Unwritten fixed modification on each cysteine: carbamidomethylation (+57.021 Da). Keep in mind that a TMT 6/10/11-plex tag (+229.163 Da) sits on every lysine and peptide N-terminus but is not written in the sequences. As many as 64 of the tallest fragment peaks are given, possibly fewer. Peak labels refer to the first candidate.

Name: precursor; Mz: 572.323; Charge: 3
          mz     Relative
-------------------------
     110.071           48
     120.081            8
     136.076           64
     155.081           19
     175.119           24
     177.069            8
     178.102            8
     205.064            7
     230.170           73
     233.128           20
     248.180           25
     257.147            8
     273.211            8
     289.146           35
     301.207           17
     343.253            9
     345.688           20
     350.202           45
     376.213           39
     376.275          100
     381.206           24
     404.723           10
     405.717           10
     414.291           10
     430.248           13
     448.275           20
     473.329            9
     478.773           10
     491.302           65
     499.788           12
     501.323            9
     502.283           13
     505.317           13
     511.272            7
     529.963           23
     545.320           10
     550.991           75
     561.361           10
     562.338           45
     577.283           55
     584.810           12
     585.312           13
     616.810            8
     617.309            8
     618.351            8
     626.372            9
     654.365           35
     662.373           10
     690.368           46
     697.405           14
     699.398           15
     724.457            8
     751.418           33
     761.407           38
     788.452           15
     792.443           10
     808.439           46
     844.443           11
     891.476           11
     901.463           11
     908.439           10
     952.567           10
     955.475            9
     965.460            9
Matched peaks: [(376.275, "y1 +K"), (505.317, "y2 +E"), (562.338, "y3 +G"), (699.398, "y4 +H"), (350.202, "y4^2"), (618.351, "b4"), (788.452, "b6 +LG"), (405.717, "y5-H2O^2"), (724.457, "b6-CH4SO"), (952.567, "b8-CH4SO"), (550.991, "prec-CH4SO^3"), (110.071, "H immonium"), (230.170, "intact tag")]
Candidates: {"GLM[+15.9949]ALGVEHGEK": "confident"}
Mods: oxidation on M3; Chemical formula: C69[13C]8H129N17[15N]2O22S; Calculated mass: 1713.9489 Da; Precursor neutral mass: 1713.947 Da; Order taken from the database: G1-A4, L5-G6, V7-E8

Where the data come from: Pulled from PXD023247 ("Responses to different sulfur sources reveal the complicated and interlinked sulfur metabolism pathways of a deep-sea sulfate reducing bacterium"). Sampled organism(s): Oceanidesulfovibrio marinus. Recorded for this sample: run type: fraction series; strain: CS1; material: cells. Protease: trypsin. Which instrument and fragmentation? Q Exactive Plus and HCD.